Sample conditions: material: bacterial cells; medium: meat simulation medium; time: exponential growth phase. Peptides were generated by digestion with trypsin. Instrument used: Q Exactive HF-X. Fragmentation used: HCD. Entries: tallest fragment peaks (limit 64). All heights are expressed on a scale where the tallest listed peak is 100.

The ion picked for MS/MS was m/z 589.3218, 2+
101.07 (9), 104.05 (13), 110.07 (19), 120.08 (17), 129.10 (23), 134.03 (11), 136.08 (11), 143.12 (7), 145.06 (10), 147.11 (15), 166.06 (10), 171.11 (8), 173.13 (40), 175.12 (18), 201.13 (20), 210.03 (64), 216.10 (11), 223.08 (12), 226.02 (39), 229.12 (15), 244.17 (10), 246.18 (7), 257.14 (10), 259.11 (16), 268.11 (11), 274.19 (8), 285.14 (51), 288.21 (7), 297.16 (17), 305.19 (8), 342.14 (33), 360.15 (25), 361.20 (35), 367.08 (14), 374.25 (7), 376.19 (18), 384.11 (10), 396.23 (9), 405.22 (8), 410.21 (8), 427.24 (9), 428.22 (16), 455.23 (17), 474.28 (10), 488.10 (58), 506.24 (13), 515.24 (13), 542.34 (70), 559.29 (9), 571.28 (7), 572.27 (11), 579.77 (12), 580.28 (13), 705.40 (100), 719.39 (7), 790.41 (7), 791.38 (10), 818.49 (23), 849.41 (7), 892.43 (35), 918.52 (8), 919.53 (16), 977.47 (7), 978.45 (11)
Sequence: SGNTIYPAQVK (likely); else SGNTLYPAQVK (long shot)
Peak identities for the first candidate:
- 147.11: y1
- 246.18: y2
- 374.25: y3
- 542.34: y5
- 705.40: y6
- 818.49: y7
- 919.53: y8
- 145.06: b2
- 259.11: b3
- 360.15: b4
- 129.10: y1-H2O
- 342.14: b4-H2O
- 455.23: b5-H2O
- 297.16: int. PAQ
- 396.23: int. PAQV
- 101.07: imm Q
- 136.08: imm Y